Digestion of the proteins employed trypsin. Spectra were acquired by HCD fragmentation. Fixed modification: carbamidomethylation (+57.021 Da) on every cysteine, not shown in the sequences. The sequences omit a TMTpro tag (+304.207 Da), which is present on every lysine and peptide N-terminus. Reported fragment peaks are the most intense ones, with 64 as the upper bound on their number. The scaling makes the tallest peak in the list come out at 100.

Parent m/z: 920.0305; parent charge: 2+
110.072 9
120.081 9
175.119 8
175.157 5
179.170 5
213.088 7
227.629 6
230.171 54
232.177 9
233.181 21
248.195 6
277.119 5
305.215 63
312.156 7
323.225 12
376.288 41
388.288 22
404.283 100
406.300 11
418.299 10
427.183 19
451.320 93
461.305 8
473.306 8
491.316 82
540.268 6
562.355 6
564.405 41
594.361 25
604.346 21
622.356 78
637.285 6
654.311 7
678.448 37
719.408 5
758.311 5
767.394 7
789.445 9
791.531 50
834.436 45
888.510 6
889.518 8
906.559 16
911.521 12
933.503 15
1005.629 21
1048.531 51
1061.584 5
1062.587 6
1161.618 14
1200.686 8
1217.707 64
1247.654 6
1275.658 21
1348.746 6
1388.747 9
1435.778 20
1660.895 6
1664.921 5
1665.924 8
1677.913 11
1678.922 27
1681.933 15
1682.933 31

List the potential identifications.
  VSMPDVDLNLK (prob. 0.99)

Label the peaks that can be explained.
- 451.320: y1
- 564.405: y2
- 678.448: y3
- 791.531: y4
- 906.559: y5
- 1005.629: y6
- 1217.707: y8
- 1348.746: y9
- 1435.778: y10
- 404.283: b1
- 491.316: b2
- 622.356: b3
- 719.408: b4
- 834.436: b5
- 933.503: b6
- 1048.531: b7
- 1161.618: b8
- 1275.658: b9
- 1388.747: b10
- 1200.686: y8-NH3
- 473.306: b2-H2O
- 604.346: b3-H2O
- 376.288: a1
- 594.361: a3
- 911.521: precursor-NH3 2+
- 213.088: PD internal
- 312.156: PDV internal
- 427.183: PDVD internal
- 540.268: PDVDL internal
- 654.311: PDVDLN internal
- 305.215: whole tag

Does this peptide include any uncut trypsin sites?
Missed sites: 0.